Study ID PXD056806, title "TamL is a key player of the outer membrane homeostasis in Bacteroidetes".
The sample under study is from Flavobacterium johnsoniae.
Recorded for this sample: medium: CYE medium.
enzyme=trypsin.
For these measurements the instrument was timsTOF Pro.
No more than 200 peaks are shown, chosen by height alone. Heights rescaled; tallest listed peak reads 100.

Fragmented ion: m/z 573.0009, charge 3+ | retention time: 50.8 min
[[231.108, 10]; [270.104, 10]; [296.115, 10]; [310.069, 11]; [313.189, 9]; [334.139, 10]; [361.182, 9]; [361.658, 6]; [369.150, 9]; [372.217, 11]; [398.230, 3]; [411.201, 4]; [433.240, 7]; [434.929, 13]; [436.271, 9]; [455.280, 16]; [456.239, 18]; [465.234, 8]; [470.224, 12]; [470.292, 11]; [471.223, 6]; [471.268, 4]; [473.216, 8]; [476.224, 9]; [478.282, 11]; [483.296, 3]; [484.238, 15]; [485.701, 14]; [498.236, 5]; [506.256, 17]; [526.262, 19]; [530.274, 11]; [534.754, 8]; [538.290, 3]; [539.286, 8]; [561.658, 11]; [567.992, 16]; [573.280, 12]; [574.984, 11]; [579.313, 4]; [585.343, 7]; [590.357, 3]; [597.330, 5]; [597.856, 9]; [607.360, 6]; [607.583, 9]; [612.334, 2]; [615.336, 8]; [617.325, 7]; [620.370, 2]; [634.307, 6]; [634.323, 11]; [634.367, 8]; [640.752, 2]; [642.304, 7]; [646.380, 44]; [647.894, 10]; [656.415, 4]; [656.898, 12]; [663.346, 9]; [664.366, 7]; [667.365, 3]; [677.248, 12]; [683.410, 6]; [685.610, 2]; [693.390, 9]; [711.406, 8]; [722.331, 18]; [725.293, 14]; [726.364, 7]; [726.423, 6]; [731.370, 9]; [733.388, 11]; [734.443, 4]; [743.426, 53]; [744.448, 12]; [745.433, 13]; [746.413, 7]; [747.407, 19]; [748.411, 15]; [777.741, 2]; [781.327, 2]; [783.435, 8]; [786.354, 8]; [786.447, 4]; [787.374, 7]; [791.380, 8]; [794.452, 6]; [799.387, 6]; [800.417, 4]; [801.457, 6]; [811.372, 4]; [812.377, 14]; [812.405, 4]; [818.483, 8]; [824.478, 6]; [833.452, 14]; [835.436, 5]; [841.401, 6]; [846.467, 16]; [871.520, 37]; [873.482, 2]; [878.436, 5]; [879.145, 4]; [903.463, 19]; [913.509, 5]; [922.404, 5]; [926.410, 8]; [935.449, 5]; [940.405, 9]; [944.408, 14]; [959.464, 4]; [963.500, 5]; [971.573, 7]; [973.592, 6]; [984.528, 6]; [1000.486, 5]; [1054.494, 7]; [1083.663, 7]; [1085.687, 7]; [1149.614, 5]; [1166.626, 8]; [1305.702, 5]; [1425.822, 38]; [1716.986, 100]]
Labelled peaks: 646.380: y6+; 743.426: y7+ +P; 372.217: y7++; 871.520: y8+ +K; 436.271: y8++; 1083.663: y10+ +LV; 1425.822: y13+ +NVE; 634.323: b5+; 747.407: b6+ +L; 846.467: b7+ +V; 597.856: y11-H2O++; 647.894: y12-NH3++; 1716.986: prec+; 470.292: internal ELVK; 484.238: internal PSGLE; 748.411: b6+ iso1
Candidate: YKNVELVKPSGLELK
Probability correct: 90%
Calculated monoisotopic mass: 1715.9822 Da
Precursor mass error: -0.8 ppm
Intensity explained: 32%
Bond coverage: 6 of 14
Measured neutral mass: 1715.981 Da
Residues whose order the peaks leave open: Y1-K2, N3-E5, S10-K15